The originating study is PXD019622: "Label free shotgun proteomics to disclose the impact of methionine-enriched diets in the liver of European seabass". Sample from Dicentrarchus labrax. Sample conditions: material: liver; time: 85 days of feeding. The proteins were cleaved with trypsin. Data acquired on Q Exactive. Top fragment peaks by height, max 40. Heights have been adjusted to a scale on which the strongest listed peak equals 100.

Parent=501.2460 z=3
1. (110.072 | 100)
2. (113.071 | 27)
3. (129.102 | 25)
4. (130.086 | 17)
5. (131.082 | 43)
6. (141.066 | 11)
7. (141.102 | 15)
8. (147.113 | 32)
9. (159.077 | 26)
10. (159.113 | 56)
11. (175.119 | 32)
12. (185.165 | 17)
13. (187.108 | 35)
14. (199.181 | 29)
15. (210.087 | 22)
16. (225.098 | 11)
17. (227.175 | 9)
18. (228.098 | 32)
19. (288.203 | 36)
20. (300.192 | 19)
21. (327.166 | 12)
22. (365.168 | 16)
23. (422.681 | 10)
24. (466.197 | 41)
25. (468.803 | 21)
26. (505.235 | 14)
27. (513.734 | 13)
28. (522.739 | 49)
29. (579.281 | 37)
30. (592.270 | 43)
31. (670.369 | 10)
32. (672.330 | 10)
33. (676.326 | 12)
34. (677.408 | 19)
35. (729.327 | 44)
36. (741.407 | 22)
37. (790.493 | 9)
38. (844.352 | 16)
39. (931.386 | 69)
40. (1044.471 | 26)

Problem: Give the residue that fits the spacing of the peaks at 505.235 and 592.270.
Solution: With a residue mass of 87.032, serine (S) matches the gap of 87.035.

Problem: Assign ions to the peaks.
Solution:
y1 175.119
y4 505.235
y5 592.270
y6 729.327
y6(2+) 365.168
y7 844.352
y7(2+) 422.681
y8 931.386
y8(2+) 466.197
y9 1044.471
y9(2+) 522.739
y10(2+) 579.281
y12(2+) 672.330
b2 159.077
y9-H2O(2+) 513.734
b2-H2O 141.066
b3-H2O 228.098
b4-H2O 327.166
a2 131.082
int(SV-CO) 159.113
int(SV) 187.108
int(IL-CO) 199.181
int(HS) 225.098
int(IL) 227.175
int(SVI) 300.192
imm. H 110.072

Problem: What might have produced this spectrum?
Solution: GTSVILSDHSNSER
How sure: very high

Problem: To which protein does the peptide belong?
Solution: NIF3-like protein 1 (nif3l1, A0A8C4DXX1), residues 387 to 400.